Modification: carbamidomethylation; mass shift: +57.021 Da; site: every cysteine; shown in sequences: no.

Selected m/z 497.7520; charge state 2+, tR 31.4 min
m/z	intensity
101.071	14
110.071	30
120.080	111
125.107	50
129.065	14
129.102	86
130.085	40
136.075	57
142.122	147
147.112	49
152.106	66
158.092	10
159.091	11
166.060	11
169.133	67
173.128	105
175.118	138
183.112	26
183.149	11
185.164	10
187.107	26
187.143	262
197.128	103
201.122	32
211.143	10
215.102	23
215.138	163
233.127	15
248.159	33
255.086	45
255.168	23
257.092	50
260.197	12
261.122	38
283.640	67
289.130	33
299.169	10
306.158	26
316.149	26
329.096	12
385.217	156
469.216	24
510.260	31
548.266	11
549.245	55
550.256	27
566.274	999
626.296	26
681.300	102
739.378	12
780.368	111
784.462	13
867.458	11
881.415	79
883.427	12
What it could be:
1. LTVDPYMR	near certain
Intensity explained: 68%; Backbone bonds with an ion: 7 of 7; Organism: Homo sapiens
Peak labels:
ion	m/z
y1	175.118
y2	306.158
y3	469.216
y4	566.274
y4 2+	283.640
y5	681.300
y6	780.368
y7	881.415
b2	215.138
y1-NH3	158.092
y2-NH3	289.130
y4-H2O	548.266
y4-NH3	549.245
b2-H2O	197.128
a2	187.143
internal TV-CO	173.128
internal TV-H2O	183.112
internal VD-CO	187.107
internal TV	201.122
internal VD	215.102
internal PY-CO	233.127
internal PY	261.122
internal TVD	316.149
Y immonium	136.075

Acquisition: The material is from Homo sapiens. The sample: run type: fraction series; strain: HCCLM3; material: cells; health: hepatocellular carcinoma; method: Q Exactive, data-dependent LC-MS/MS. The fragments were produced by HCD.